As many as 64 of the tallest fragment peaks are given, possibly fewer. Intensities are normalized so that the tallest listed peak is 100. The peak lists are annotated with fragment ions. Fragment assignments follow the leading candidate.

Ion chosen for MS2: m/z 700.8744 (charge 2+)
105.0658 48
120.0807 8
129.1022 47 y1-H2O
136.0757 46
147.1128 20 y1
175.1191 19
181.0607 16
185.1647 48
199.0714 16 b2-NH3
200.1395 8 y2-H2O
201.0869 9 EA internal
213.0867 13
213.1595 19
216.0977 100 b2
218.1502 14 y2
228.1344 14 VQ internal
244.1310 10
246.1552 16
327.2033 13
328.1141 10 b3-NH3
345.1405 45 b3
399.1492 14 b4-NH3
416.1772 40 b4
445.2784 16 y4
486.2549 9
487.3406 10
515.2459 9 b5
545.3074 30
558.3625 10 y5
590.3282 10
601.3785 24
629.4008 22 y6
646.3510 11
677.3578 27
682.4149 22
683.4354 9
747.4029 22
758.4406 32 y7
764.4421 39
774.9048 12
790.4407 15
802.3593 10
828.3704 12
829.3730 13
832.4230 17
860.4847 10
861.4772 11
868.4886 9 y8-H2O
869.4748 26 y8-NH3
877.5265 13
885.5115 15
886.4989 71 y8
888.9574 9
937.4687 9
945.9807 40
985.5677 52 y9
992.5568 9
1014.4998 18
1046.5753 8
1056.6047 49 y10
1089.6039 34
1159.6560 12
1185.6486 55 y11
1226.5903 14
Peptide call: SQEAVQEALNLAK
Reliability: 99%
Next best: none
Mods: none
Formula: C59H101N17O22
Theoretical neutral mass: 1399.7307 Da
Mass error: +2.5 ppm
Matched intensity: 48%
Cleavages seen: 10 of 12
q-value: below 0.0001
Order not fixed by the main ion series: S1-Q2, N10-L11
Likely also present: VINLDKDSEPDIYNAIKR [z=3] - 175.1191 -> y1; 213.1595 -> b2; 327.2033 -> b3; 601.3785 -> y5; 764.4421 -> y6; 877.5265 -> y7; 992.5568 -> y8; 1089.6039 -> y9; 1226.5903 -> b11

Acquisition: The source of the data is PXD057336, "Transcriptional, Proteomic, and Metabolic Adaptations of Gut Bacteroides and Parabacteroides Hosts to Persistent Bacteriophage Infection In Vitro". Protease: trypsin. Run on Orbitrap Exploris 480, fragmented with HCD.